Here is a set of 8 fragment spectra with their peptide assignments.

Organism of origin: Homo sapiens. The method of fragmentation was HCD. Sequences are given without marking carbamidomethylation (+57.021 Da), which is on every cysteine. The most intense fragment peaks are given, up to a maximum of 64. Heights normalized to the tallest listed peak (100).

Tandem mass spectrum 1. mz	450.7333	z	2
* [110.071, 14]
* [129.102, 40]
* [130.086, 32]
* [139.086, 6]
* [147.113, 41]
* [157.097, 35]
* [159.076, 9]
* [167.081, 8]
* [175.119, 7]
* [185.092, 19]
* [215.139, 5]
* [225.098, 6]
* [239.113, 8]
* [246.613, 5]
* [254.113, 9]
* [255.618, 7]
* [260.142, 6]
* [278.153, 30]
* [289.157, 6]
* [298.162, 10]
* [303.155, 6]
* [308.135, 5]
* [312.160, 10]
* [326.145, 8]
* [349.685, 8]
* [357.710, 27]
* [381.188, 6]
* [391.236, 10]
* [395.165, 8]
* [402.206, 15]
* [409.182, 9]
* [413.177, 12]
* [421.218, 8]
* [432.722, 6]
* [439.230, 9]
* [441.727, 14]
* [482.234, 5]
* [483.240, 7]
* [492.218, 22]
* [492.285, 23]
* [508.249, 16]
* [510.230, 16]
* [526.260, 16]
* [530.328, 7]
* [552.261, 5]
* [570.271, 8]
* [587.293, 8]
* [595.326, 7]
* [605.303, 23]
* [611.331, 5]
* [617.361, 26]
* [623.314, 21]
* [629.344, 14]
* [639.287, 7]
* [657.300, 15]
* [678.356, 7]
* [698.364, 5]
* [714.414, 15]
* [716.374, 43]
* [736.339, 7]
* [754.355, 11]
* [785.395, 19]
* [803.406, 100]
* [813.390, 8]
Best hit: PSSHTLMK [99%]
What each peak is:
- Imm-H, 110.071
- y1-18, 129.102
- y1-17, 130.086
- y1, 147.113
- a2, 157.097
- b2-18, 167.081
- b2, 185.092
- TL internal, 215.139
- SH internal, 225.098
- HT internal, 239.113
- b5-18^2, 246.613
- b3-18, 254.113
- b5^2, 255.618
- y2-18, 260.142
- y2, 278.153
- b6-18^2, 303.155
- SHT-18 internal, 308.135
- b6^2, 312.160
- SHT internal, 326.145
- y6-18^2, 349.685
- a4, 381.188
- y3, 391.236
- y7^2, 402.206
- b4, 409.182
- SSHT internal, 413.177
- SHTL internal, 439.230
- prec-18^2, 441.727
- a5, 482.234
- HTLM internal, 483.240
- b5-18, 492.218
- y4, 492.285
- b5, 510.230
- b6-18, 605.303
- y5-18, 611.331
- b6, 623.314
- y5, 629.344
- y6-18, 698.364
- y6, 716.374
- b7-18, 736.339
- b7, 754.355
- y7-18, 785.395
- y7, 803.406

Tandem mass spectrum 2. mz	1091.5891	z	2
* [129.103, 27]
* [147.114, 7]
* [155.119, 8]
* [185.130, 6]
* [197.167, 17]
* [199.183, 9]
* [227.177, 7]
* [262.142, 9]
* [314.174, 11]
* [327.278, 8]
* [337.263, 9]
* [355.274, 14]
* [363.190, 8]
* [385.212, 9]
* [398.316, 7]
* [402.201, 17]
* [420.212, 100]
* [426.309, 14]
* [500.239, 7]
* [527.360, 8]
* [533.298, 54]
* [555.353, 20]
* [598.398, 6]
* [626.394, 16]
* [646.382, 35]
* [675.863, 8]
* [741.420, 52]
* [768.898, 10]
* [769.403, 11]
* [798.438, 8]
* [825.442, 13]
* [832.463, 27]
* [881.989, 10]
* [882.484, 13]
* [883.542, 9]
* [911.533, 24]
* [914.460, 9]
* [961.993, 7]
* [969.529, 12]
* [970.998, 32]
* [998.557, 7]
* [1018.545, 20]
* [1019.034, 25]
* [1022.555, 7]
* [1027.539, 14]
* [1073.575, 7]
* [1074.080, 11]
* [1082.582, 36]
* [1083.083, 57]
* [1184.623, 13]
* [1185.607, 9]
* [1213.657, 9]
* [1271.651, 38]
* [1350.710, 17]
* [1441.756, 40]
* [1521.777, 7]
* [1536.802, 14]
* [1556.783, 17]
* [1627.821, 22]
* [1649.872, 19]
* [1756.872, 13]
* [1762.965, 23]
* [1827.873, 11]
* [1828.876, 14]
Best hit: KILAEADGLSTNHWLIGTDK [99%]
What each peak is:
- y1-18, 129.103
- y1, 147.114
- LA internal, 185.130
- IL-28 internal, 199.183
- IL internal, 227.177
- y2, 262.142
- LAE internal, 314.174
- a3, 327.278
- b3-18, 337.263
- b3, 355.274
- y3, 363.190
- LAEA internal, 385.212
- a4, 398.316
- y4-18, 402.201
- y4, 420.212
- b4, 426.309
- a5, 527.360
- y5, 533.298
- b5, 555.353
- a6, 598.398
- b6, 626.394
- y6, 646.382
- b13^2, 675.863
- b7, 741.420
- b14^2, 768.898
- b14^2 M+1, 769.403
- b8, 798.438
- b15^2, 825.442
- y7, 832.463
- b16^2, 881.989
- b16^2 M+1, 882.484
- b9, 911.533
- y17^2, 914.460
- y18-18^2, 961.993
- y8, 969.529
- y18^2, 970.998
- b10, 998.557
- b19^2, 1018.545
- y19-17^2, 1019.034
- y19^2, 1027.539
- prec-18^2, 1082.582
- prec-17^2, 1083.083
- y10, 1184.623
- b12, 1213.657
- y11, 1271.651
- b13, 1350.710
- y13, 1441.756
- b14, 1536.802
- y14, 1556.783
- y15, 1627.821
- b15, 1649.872
- y16, 1756.872
- b16, 1762.965

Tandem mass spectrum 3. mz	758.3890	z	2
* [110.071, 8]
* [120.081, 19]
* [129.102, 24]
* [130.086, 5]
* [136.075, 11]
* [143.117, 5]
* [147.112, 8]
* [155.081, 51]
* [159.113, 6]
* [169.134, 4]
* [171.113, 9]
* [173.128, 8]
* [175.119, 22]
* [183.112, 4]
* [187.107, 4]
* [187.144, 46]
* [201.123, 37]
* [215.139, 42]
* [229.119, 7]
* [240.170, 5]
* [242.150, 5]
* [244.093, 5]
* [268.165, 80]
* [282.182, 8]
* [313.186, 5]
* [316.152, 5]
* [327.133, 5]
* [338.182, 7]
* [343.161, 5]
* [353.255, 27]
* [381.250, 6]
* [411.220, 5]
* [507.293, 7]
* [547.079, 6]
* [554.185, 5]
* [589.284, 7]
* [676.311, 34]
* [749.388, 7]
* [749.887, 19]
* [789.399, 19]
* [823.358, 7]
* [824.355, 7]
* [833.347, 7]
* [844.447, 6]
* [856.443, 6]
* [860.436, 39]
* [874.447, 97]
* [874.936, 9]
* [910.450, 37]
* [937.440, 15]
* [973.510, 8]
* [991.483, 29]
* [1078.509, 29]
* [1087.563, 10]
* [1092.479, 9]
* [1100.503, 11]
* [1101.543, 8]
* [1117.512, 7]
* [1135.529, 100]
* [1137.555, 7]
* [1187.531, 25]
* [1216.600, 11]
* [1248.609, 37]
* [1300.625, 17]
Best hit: PGLLGSMALSNHYR [99%]
What each peak is:
- Imm-H, 110.071
- Imm-Y, 136.075
- GL-28 internal, 143.117
- b2, 155.081
- GL internal, 171.113
- LS-28 internal, 173.128
- y1, 175.119
- LS-18 internal, 183.112
- LS internal, 201.123
- a3, 240.170
- b3, 268.165
- y2, 338.182
- a4, 353.255
- b4, 381.250
- b6-18, 507.293
- y4, 589.284
- y5, 676.311
- prec-18^2, 749.388
- y6, 789.399
- y7, 860.436
- y8, 991.483
- y9, 1078.509
- y10-18, 1117.512
- y10, 1135.529
- y11, 1248.609

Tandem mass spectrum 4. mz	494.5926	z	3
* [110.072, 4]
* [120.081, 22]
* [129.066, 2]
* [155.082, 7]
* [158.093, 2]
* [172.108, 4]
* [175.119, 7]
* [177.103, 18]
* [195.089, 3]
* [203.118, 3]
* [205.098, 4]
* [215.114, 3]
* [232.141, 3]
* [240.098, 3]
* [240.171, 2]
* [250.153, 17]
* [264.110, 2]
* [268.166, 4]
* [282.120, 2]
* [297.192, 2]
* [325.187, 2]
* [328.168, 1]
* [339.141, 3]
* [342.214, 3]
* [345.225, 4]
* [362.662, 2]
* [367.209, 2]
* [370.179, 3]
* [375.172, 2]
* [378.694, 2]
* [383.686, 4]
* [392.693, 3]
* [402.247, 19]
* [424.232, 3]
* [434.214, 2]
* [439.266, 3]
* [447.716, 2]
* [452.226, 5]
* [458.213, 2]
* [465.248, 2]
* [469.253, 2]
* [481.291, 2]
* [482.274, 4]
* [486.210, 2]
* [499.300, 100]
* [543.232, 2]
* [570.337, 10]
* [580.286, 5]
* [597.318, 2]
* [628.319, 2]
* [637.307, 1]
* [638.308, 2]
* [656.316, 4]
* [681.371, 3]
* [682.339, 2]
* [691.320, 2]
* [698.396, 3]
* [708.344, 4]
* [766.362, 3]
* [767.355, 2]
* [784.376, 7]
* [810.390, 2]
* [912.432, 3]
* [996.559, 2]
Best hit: GFSGHGLQQAPGIGR [99%]
What each peak is:
- Imm-H, 110.072
- Imm-F, 120.081
- PG internal, 155.082
- y1-17, 158.093
- y1, 175.119
- a2, 177.103
- GH internal, 195.089
- b2, 205.098
- y2-17, 215.114
- y2, 232.141
- y5^2, 250.153
- SGH-18 internal, 264.110
- PGI internal, 268.166
- SGH internal, 282.120
- PGIG internal, 325.187
- SGHG internal, 339.141
- y3, 345.225
- b8-18^2, 383.686
- b8^2, 392.693
- y4, 402.247
- b9-18^2, 447.716
- a5, 458.213
- y5-17, 482.274
- b5, 486.210
- y5, 499.300
- b6, 543.232
- y6, 570.337
- a7, 628.319
- b7-18, 638.308
- b7, 656.316
- y7-17, 681.371
- y7, 698.396
- b8-18, 766.362
- b8-17, 767.355
- b8, 784.376
- b9, 912.432
- y10, 996.559

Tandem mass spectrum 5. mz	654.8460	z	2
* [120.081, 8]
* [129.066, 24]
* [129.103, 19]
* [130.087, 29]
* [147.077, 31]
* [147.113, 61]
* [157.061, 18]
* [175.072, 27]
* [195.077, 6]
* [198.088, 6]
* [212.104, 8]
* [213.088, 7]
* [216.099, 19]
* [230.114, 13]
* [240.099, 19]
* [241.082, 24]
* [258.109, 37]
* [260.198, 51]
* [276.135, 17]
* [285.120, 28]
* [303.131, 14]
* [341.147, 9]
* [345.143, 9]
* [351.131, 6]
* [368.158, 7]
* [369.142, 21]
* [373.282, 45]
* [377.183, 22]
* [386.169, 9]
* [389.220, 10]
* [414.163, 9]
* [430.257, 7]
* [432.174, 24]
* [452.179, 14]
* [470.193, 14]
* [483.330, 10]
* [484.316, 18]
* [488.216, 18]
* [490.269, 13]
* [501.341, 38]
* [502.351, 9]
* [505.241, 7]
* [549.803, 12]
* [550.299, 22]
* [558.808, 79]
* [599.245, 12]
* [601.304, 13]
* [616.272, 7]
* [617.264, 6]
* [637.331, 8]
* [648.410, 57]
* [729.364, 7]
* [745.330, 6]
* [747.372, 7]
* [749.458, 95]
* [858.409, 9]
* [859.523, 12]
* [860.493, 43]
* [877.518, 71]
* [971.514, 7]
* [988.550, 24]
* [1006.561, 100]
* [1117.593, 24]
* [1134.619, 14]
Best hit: SSQEQTFQLLK [99%]
What each peak is:
- Imm-F, 120.081
- y1-18, 129.103
- y1-17, 130.087
- a2, 147.077
- y1, 147.113
- b2-18, 157.061
- b2, 175.072
- SQ-18 internal, 198.088
- QT-18 internal, 212.104
- SQ internal, 216.099
- QT internal, 230.114
- QE-18 internal, 240.099
- QE internal, 258.109
- y2, 260.198
- FQ internal, 276.135
- b3-18, 285.120
- b3, 303.131
- SQE internal, 345.143
- QEQ-18 internal, 368.158
- y3, 373.282
- QTF internal, 377.183
- QEQ internal, 386.169
- FQL internal, 389.220
- b4-18, 414.163
- y7-18^2, 430.257
- b4, 432.174
- y4-18, 483.330
- y4-17, 484.316
- TFQL internal, 490.269
- y4, 501.341
- QTFQ internal, 505.241
- y9-18^2, 558.808
- y5, 648.410
- y6, 749.458
- y7-17, 860.493
- y7, 877.518
- y8-18, 988.550
- y8, 1006.561
- y9-17, 1117.593
- y9, 1134.619

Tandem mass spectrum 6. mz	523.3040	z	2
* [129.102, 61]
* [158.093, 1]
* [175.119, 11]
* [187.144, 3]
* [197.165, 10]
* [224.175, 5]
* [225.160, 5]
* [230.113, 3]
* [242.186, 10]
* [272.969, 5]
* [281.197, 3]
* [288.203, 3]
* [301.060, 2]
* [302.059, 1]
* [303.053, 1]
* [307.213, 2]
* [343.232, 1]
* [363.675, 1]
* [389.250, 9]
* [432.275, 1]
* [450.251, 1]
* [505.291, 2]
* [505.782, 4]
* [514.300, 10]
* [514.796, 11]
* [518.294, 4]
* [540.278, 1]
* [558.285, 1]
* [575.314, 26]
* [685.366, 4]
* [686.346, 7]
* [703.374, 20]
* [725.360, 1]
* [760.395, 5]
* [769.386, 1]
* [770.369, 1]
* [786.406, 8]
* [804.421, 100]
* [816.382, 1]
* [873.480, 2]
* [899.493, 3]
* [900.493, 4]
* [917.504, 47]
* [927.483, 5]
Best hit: KLTQGETLR [99%]
What each peak is:
- y1-17, 158.093
- y1, 175.119
- b2-18, 224.175
- b2-17, 225.160
- TQ internal, 230.113
- b2, 242.186
- y2, 288.203
- b3, 343.232
- y3, 389.250
- y8-18^2, 450.251
- prec-18^2, 514.300
- prec-18^2 M+1, 514.796
- y4, 518.294
- y5-17, 558.285
- y5, 575.314
- y6-18, 685.366
- y6-17, 686.346
- y6, 703.374
- y7-18, 786.406
- y7, 804.421
- y8-18, 899.493
- y8-18 M+1, 900.493
- y8, 917.504

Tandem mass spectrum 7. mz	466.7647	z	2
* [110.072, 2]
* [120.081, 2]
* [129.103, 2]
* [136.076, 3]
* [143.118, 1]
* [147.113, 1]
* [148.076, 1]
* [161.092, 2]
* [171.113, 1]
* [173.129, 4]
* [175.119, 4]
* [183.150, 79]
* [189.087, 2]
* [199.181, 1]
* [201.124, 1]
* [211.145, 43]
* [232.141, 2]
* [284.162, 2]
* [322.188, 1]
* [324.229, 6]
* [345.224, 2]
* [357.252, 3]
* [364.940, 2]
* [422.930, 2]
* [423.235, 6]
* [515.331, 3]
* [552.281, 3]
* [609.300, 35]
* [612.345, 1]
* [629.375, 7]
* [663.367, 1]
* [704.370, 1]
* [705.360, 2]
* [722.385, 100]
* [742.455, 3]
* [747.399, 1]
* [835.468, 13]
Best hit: PILGETFR [99%]
What each peak is:
- Imm-F, 120.081
- LG-28 internal, 143.118
- LG internal, 171.113
- y1, 175.119
- a2, 183.150
- b2, 211.145
- y2, 322.188
- b3, 324.229
- y3, 423.235
- y4, 552.281
- y5, 609.300
- y6-18, 704.370
- y6-17, 705.360
- y6, 722.385
- y7, 835.468

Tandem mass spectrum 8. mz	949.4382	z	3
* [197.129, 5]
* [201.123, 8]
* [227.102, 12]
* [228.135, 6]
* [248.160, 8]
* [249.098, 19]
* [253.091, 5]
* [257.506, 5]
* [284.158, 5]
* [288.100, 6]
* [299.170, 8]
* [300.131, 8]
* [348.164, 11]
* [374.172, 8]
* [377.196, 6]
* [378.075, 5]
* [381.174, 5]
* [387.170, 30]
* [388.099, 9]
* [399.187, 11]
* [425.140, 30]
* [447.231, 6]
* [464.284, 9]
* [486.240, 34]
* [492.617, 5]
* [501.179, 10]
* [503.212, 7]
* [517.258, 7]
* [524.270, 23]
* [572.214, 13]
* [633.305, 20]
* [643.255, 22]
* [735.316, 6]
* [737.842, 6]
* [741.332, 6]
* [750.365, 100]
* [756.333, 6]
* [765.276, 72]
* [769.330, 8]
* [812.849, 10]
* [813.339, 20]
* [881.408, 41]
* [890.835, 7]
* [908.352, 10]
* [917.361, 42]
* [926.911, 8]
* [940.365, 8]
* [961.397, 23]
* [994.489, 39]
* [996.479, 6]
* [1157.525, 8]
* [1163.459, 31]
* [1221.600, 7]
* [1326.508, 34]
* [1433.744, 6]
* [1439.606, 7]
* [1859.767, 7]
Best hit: HDGDPNEPVSDYINANIIMPEFETK with an M+1 precursor [90%]
What each peak is:
- PV internal, 197.129
- EP internal, 227.102
- IN internal, 228.135
- y2, 248.160
- b2, 253.091
- PVS internal, 284.158
- INA internal, 299.170
- NAN internal, 300.131
- PEF internal, 374.172
- y3, 377.196
- PVSD internal, 399.187
- b4, 425.140
- PEFE internal, 503.212
- y4, 524.270
- y6, 750.365
- b7, 765.276
- b15^2, 812.849
- y7, 881.408
- b9, 961.397
- y8, 994.489
- b11, 1163.459
- y10, 1221.600
- b12, 1326.508
- b13, 1439.606